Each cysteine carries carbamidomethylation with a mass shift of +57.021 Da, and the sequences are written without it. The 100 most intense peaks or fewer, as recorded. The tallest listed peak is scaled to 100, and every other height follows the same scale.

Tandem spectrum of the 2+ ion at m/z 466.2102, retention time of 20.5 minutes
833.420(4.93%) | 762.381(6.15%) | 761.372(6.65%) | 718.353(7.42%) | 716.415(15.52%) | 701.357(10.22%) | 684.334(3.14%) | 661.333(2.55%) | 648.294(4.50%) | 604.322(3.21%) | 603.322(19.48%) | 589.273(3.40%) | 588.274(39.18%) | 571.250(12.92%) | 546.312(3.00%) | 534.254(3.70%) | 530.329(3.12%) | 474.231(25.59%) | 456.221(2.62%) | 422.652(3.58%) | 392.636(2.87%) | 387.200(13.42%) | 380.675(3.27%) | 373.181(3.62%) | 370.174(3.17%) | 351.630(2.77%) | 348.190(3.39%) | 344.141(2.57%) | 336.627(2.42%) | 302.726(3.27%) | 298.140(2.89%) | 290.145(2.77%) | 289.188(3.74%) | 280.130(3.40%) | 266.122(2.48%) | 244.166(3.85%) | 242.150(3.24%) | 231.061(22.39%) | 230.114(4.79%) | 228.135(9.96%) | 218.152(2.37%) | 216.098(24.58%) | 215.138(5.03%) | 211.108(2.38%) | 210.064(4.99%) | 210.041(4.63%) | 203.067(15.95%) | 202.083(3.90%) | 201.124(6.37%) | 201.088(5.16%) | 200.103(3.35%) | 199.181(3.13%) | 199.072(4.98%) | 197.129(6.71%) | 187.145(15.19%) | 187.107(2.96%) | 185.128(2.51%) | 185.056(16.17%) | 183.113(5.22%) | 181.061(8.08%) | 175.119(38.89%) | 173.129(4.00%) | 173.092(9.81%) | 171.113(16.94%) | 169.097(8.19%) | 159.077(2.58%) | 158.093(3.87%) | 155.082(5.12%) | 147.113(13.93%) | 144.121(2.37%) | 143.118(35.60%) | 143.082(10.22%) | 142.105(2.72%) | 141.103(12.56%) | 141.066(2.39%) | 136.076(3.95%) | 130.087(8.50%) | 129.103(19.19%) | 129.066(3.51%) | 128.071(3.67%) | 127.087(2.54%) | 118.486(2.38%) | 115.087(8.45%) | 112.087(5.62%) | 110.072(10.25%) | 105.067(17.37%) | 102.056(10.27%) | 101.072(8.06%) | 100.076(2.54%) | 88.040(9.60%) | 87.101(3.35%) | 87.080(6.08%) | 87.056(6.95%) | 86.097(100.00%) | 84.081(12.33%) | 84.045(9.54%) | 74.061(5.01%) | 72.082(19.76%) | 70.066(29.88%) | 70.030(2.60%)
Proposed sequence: DDLNSPDR 99%
Formula: C36H58N12O17 | Calculated mass: 930.4043 Da | Precursor mass error: +1.7 ppm | Explained intensity: 39% | Bonds covered: 6 of 7 | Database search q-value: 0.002 | Protein match: Secreted protein (perm-2, O44145) | Protein's organism: Caenorhabditis elegans | Neutral mass: 930.406 Da | Specificity: one end was not made by the enzyme
Labelled peaks:
70.066 → Imm-P
86.097 → Imm-L/I
87.056 → Imm-N
87.101 → Imm-L/I isotope
88.040 → a1
112.087 → Imm-R-NH3
158.093 → y1-NH3
175.119 → y1
203.067 → a2
231.061 → b2
290.145 → y2
344.141 → b3
370.174 → y3-NH3
387.200 → y3
456.221 → y4-H2O
474.231 → y4
571.250 → y5-NH3
588.274 → y5
589.273 → y5 isotope
684.334 → y6-NH3
701.357 → y6

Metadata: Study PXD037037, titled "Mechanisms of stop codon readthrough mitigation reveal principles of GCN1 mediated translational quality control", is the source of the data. The study's record names Caenorhabditis elegans and Homo sapiens. Proteins were subjected to digestion with trypsin. Measured on Q Exactive HF (HCD).